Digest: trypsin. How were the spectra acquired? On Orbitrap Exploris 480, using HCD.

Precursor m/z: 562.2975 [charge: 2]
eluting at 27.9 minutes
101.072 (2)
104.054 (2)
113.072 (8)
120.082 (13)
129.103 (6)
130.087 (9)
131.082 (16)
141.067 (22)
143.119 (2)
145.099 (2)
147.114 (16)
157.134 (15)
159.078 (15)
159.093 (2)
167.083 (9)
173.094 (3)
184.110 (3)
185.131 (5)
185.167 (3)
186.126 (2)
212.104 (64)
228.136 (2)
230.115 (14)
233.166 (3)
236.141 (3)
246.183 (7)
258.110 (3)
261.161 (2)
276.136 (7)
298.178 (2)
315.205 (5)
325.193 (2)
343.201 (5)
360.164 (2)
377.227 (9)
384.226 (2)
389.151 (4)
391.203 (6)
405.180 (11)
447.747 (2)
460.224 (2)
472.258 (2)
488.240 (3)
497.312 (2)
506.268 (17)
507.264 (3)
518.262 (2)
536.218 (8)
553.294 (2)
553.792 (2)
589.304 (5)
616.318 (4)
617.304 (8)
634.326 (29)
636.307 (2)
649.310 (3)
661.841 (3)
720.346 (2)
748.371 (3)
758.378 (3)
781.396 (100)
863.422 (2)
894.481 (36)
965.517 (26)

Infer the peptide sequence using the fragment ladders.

At charge 2+, a precursor m/z of 562.2975 gives a neutral mass of 1122.580 Da.

y ions in order from the C-terminus, measured from water plus a proton (19.018):
y1 147.114: +128.096 = K
y2 246.183: +99.069 = V
y3 377.227: +131.044 = M
y4 506.268: +129.041 = E
y5 634.326: +128.058 = Q
y6 781.396: +147.070 = F
y7 894.481: +113.085 = L/I
y8 965.517: +71.036 = A
MH+ minus the last y ion: 158.07 = perhaps A + S, or G + T (order unknown)

b ladder from the N-terminus, baseline proton = 1.007:
b2 159.078: +158.071 = perhaps A + S, or G + T (order unknown)
b3 230.115: +71.037 = A
b4 343.201: +113.086 = L/I

Together the steps give <158.071>ALFQEMVK, with each open stretch written as its mass. Mass does not tell L from I, so L stands for either.

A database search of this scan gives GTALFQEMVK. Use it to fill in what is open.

GT accounts for the 158.071 gap (calc. 158.069).
The peptide's calculated mass is 1122.574 Da.

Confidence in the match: firm, 99%
Fragment ions: 101.072 is Imm-Q, 104.054 is Imm-M, 120.082 is Imm-F, 129.103 is y(1)-H2O+, 130.087 is y(1)-NH3+, 131.082 is a(2)+, 141.067 is b(2)-H2O+, 145.099 is int(TA-CO), 147.114 is y(1)+, 157.134 is int(AL-CO), 159.078 is b(2)+, 173.094 is int(TA), 185.131 is int(AL), 212.104 is b(3)-H2O+, 230.115 is b(3)+, 233.166 is int(LF-CO), 246.183 is y(2)+, 258.110 is int(QE), 261.161 is int(LF), 276.136 is int(FQ), 315.205 is a(4)+, 325.193 is b(4)-H2O+, 343.201 is b(4)+, 377.227 is y(3)+, 389.151 is int(QEM), 391.203 is y(6)++, 405.180 is int(FQE), 447.747 is y(7)++, 472.258 is b(5)-H2O+, 506.268 is y(4)+, 518.262 is int(LFQE), 536.218 is int(FQEM), 553.294 is p-H2O++, 553.792 is p-H2O++ 13C, 616.318 is y(5)-H2O+, 617.304 is y(5)-NH3+, 634.326 is y(5)+, 781.396 is y(6)+, 894.481 is y(7)+, 965.517 is y(8)+